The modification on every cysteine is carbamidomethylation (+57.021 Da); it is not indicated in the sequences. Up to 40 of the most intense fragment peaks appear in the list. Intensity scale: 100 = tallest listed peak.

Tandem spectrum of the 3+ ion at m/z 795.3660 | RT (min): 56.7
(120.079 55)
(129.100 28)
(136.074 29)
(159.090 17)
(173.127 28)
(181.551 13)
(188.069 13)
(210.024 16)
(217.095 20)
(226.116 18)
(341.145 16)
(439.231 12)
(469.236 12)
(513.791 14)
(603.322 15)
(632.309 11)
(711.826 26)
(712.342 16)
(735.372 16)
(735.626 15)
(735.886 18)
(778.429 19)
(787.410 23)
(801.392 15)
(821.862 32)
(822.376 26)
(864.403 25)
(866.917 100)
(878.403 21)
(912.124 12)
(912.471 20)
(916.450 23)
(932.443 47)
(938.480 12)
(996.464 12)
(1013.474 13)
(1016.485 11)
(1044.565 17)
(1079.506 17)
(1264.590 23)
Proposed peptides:
  FSASCVPGADKGQFPNLCRLC | 90%
Modifications: only the fixed ones
Elemental formula: C101H158N30O31S3
Bonds covered: 6 of 20
Protein match: Lactotransferrin (LTF, P02788)
Residues: 172-192
Observed mass: 2383.076 Da
Residues the ladder does not order: F1-S4, P7-K11, G12-Q13, P15-C21
Annotated peaks: y7 at 932.443; y8 at 1079.506; y10 at 1264.590; y15^2+ at 866.917; y16^2+ at 916.450; y17^2+ at 996.464; b2-18 at 217.095; int(PGA) at 226.116; int(PGAD) at 341.145; imm F at 120.079

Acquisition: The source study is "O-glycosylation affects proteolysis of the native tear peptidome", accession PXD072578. This one is from Homo sapiens. The sample: material: tear fluid; extract: endogenous peptides (10 kDa filtrate). The workflow contained no protease digestion step. For these measurements the instrument was Orbitrap Eclipse and fragmentation was done by HCD.